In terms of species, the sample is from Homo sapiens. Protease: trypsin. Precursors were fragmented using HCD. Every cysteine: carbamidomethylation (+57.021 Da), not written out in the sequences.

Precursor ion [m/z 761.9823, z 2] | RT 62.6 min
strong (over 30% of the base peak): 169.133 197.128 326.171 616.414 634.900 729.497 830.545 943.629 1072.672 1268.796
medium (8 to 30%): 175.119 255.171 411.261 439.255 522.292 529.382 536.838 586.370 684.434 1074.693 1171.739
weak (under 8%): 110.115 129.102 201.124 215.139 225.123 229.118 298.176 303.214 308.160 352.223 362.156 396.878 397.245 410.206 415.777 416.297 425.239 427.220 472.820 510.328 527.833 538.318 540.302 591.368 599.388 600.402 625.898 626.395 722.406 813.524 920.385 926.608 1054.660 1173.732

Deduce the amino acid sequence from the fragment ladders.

The precursor, m/z 761.9823 with charge state 2+, has neutral mass 1521.950 Da.

y ions, from the C-terminus, starting at water plus a proton (19.018):
y1 175.119: +156.101 = R
y2 303.214: +128.095 = K
y3 416.297: +113.083 = L/I
y4 529.382: +113.085 = L/I
y5 616.414: +87.032 = S
y6 729.497: +113.083 = L/I
y7 830.545: +101.048 = T
y8 943.629: +113.084 = L/I
y9 1072.672: +129.043 = E
y10 1171.739: +99.067 = V
y11 1268.796: +97.057 = P
Subtracting the last y ion from MH+: 254.16 = a gap, not read here

b ions in order from the N-terminus, measured from a proton (1.007):
b(n) 255.171: +254.164 = a gap, not read here
b(n) 352.223: +97.052 = P

That gives <gap 254.164>PVELTLSLLKR; these steps do not settle the rest. Any L could be I.

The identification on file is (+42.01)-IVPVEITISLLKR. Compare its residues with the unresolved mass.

254.164 = (+42.01)-IV (calculated 254.163)
The peptide's calculated mass is 1521.949 Da.

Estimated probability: 99%
Peak annotations:
| m/z | ion |
|---|---|
| 169.133 | internal-VP-CO |
| 175.119 | y1 |
| 197.128 | internal-VP |
| 201.124 | internal-IS |
| 215.139 | internal-IT |
| 229.118 | internal-VE |
| 255.171 | b2 |
| 303.214 | y2 |
| 308.160 | internal-PVE-H2O |
| 326.171 | internal-PVE |
| 352.223 | b3 |
| 415.777 | y7^2 |
| 416.297 | y3 |
| 425.239 | internal-VPVE |
| 439.255 | internal-PVEI |
| 527.833 | y9-H2O^2 |
| 529.382 | y4 |
| 536.838 | y9^2 |
| 540.302 | internal-PVEIT |
| 586.370 | y10^2 |
| 599.388 | y5-NH3 |
| 616.414 | y5 |
| 625.898 | y11-H2O^2 |
| 626.395 | y11-H2O^2 M+1 |
| 634.900 | y11^2 |
| 684.434 | y12^2 |
| 729.497 | y6 |
| 813.524 | y7-NH3 |
| 830.545 | y7 |
| 926.608 | y8-NH3 |
| 943.629 | y8 |
| 1054.660 | y9-H2O |
| 1072.672 | y9 |
| 1171.739 | y10 |
| 1268.796 | y11 |